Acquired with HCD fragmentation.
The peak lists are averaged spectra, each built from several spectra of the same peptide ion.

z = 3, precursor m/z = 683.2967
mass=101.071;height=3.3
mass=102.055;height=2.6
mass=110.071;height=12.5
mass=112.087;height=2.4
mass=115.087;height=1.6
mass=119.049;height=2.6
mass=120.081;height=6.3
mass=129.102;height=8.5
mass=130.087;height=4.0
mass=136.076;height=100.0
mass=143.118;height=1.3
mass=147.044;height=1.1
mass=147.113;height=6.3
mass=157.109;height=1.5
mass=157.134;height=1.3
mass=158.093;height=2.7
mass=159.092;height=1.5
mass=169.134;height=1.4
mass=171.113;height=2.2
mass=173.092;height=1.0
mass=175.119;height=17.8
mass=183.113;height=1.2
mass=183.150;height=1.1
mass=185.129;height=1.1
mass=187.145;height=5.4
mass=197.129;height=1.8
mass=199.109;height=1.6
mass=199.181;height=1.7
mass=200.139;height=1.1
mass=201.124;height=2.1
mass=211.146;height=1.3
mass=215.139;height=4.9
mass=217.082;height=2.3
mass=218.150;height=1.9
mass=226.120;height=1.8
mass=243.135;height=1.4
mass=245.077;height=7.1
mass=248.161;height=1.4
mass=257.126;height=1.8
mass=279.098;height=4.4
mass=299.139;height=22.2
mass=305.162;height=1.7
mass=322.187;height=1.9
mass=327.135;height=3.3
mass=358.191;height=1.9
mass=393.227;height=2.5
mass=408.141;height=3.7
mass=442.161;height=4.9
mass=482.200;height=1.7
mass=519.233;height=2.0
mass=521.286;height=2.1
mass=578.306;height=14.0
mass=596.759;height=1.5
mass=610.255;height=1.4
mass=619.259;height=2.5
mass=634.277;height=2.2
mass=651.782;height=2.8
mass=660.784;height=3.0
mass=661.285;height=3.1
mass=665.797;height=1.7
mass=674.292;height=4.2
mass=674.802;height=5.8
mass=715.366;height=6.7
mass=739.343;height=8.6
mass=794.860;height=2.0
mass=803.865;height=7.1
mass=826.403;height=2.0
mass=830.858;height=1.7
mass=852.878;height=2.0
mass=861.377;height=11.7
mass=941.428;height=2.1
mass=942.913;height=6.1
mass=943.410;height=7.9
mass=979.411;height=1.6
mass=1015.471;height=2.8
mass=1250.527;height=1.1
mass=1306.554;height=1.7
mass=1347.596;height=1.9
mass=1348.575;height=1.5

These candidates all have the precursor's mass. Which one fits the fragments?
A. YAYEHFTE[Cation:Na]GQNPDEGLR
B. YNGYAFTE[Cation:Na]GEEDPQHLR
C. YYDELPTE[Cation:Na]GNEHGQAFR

C, YYDELPTE[Cation:Na]GNEHGQAFR. Series b and y, matched ions: 3 for A, 2 for B and 14 for C.

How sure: 99%
Fragment ions: 175.119 y1; 322.187 y2; 393.227 y3; 521.286 y4; 578.306 y5; 715.366 y6; 1015.471 y9; 634.277 y11^2; 739.343 y13^2; 803.865 y14^2; 861.377 y15^2; 942.913 y16^2; 327.135 b2; 442.161 b3; 157.109 y1-H2O; 158.093 y1-NH3; 305.162 y2-NH3; 826.403 y7-H2O; 941.428 y8-NH3; 1250.527 y11-NH3; 674.292 y12-NH3^2; 794.860 y14-H2O^2; 299.139 a2; 171.113 internal-PT-CO; 183.150 internal-LP-CO; 199.109 internal-PT; 211.146 internal-LP; 215.139 internal-EL-CO; 217.082 internal-DE-CO; 243.135 internal-EL; 245.077 internal-DE; 257.126 internal-GQA; 279.098 internal-YD; 408.141 internal-YDE; 101.071 imm(Q); 102.055 imm(E); 110.071 imm(H); 112.087 imm(R-NH3); 120.081 imm(F); 136.076 imm(Y); 674.802 y12-NH3^2+i; 943.410 y16^2+i